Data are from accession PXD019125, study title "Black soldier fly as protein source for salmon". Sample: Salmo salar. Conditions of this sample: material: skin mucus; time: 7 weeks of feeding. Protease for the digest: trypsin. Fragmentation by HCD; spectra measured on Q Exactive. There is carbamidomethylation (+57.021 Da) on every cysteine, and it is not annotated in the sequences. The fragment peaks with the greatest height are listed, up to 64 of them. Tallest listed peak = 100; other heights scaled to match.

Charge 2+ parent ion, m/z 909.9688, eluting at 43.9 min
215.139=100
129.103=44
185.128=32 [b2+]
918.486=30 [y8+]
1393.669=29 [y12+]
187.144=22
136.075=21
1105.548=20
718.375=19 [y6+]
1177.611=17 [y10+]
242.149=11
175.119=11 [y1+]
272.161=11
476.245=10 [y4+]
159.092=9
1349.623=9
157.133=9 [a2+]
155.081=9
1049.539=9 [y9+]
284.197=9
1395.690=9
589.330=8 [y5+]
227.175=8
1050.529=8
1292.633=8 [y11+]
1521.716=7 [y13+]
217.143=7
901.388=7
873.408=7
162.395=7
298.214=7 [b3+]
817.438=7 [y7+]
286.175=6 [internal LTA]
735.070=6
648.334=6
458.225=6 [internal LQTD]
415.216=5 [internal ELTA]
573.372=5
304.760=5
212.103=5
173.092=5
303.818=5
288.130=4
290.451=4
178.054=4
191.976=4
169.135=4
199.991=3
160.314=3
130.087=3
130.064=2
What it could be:
- ALLQTDQMTVELTAER - near certain, 99%
Error: +2.1 ppm
Matched intensity: 36%
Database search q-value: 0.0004
Observed mass: 1817.923 Da
Stretches of unproven order: A1-L2, T13-E15